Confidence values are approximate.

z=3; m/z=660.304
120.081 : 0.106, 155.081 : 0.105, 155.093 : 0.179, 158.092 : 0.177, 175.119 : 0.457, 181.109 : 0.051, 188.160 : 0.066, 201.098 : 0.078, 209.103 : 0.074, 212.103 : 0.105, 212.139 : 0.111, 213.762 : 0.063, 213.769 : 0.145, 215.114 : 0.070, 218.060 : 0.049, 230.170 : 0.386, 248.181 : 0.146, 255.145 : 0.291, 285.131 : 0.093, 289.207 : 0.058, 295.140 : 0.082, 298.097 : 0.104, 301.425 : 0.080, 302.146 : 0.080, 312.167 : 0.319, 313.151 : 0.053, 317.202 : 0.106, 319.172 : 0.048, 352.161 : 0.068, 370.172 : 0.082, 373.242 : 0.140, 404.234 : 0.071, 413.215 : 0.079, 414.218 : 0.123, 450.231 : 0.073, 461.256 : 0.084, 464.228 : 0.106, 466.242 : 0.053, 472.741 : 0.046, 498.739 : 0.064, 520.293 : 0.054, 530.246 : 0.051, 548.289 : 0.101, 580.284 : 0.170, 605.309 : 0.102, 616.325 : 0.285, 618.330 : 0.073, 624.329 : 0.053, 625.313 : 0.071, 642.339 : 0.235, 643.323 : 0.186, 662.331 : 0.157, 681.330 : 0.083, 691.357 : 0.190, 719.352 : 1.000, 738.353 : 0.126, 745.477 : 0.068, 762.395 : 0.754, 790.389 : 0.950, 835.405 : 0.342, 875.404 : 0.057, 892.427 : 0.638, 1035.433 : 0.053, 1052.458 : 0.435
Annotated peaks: 120.081 Imm-F, 155.081 int(GP), 158.092 y1-NH3, 175.119 y1, 181.109 int(AH-CO), 209.103 int(AH), 212.103 int(GPG), 218.060 int(C(+57.02)G), 230.170 tag ion, 289.207 a1, 298.097 int(HC(+57.02)), 302.146 y3-NH3, 313.151 int(GPGT), 317.202 b1, 319.172 y3, 370.172 int(PGTGG), 404.234 b2, 461.256 b3, 464.228 b9(2+), 466.242 y4, 520.293 a4, 548.289 b4, 580.284 y6, 605.309 b5, 662.331 b6, 681.330 y7, 691.357 a7, 719.352 b7, 738.353 y8, 762.395 a8, 790.389 b8, 835.405 y9, 875.404 y10-NH3, 892.427 y10, 1035.433 y11-NH3, 1052.458 y11
Peptide call: (+229.16)-SSGSGGGAHC(+57.02)GPGTGGFGSR
Confidence in the match: 0.99
PTMs: a TMT 6/10/11-plex tag on the N-terminus and carbamidomethylation on C10 | Monoisotopic mass: 1977.8914 Da | Intensity explained: 69% | Bond coverage: 17 of 19 | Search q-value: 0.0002 | Order not shown by the fragments: G18-S19

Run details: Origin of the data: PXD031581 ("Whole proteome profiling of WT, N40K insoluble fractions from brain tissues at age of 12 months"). Sample organism: Mus musculus. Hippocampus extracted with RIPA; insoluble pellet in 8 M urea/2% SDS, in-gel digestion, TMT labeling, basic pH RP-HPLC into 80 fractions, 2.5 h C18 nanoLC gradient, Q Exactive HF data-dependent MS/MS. Enzymatic digestion was performed using trypsin. The fragmentation method was HCD, and the measurements were made on Q Exactive HF.